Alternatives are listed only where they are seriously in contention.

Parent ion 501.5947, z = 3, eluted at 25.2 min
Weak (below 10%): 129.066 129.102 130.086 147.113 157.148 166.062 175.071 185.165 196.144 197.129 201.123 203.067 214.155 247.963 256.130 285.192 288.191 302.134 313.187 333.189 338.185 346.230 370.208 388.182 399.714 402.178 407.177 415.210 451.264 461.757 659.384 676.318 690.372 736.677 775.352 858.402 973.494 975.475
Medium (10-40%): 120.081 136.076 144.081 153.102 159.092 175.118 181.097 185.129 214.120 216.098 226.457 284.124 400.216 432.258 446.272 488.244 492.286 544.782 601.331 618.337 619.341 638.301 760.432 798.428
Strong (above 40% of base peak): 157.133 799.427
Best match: DSVILSLHPHNDR
Match probability: 99%
Molecular formula: C64H103N21O21 | Theoretical neutral mass: 1501.7637 Da | Backbone bonds with an ion: 7 of 12 | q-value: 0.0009 | Order not shown by the fragments: D1-S2, S6-L7, P9-D12
Peak annotations: 175.071 is a2 | 175.118 is y1 | 203.067 is b2 | 284.124 is b3-H2O | 302.134 is b3 | 388.182 is y6++ | 488.244 is y8++ | 544.782 is y9++ | 601.331 is y10++ | 638.301 is y5 | 775.352 is y6 | 975.475 is y8

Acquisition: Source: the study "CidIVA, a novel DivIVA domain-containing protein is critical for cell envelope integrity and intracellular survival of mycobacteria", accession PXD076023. Proteins were digested with trypsin. The fragmentation method was HCD, and the measurements were made on orbitrap.